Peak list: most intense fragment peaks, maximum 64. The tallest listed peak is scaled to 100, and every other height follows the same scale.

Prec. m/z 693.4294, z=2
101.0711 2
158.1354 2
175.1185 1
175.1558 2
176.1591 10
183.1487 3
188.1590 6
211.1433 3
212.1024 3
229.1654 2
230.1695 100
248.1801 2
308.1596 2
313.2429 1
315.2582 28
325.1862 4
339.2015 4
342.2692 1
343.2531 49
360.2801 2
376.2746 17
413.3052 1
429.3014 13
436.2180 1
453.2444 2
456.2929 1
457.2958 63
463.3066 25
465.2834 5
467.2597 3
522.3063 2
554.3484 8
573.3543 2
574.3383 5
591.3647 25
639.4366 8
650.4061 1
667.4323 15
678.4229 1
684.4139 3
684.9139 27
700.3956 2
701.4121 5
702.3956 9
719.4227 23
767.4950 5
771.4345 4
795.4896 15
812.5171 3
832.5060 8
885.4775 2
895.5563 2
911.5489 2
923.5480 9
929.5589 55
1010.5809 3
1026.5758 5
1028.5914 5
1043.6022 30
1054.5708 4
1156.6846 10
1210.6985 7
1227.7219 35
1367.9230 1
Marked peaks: 376.2746 [y1], 463.3066 [y2], 591.3647 [y3], 719.4227 [y4], 832.5060 [y5], 929.5589 [y6], 465.2834 [y6^2], 1043.6022 [y7], 522.3063 [y7^2], 343.2531 [b1], 457.2958 [b2], 554.3484 [b3], 667.4323 [b4], 795.4896 [b5], 923.5480 [b6], 1010.5809 [b7], 573.3543 [y3-H2O], 574.3383 [y3-NH3], 701.4121 [y4-H2O], 702.3956 [y4-NH3], 911.5489 [y6-H2O], 1026.5758 [y7-NH3], 650.4061 [b4-NH3], 315.2582 [a1], 429.3014 [a2], 639.4366 [a4], 767.4950 [a5], 895.5563 [a6], 684.9139 [prec-NH3^2], 183.1487 [PL-CO internal], 211.1433 [PL internal], 212.1024 [NP internal], 325.1862 [NPL internal], 339.2015 [PLQ internal], 453.2444 [NPLQ internal], 467.2597 [PLQQ internal], 101.0711 [imm. Q], 230.1695 [tag ion]
Peptide matches:
  [+229.1629]-LNPLQQSK[+229.1629] (99%)
Modified residues: a TMT 6/10/11-plex tag on the N-terminus and a TMT 6/10/11-plex tag on K8; Molecular formula: C56[13C]8H110N14[15N]2O17; Monoisotopic mass: 1384.8444 Da; Mass error: -0.1 ppm; Explained intensity: 84%; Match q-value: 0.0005; Protein: Neurexin-4 (NEMVEDRAFT_v1g240263, A7RRW5); Location: 783-790

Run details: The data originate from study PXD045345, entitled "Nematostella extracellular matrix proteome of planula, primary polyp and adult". Sample source (organism): Nematostella vectensis. Recorded for this sample: material: decellularized mesoglea (extracellular matrix). The proteins were cleaved with trypsin. Instrument: Q Exactive.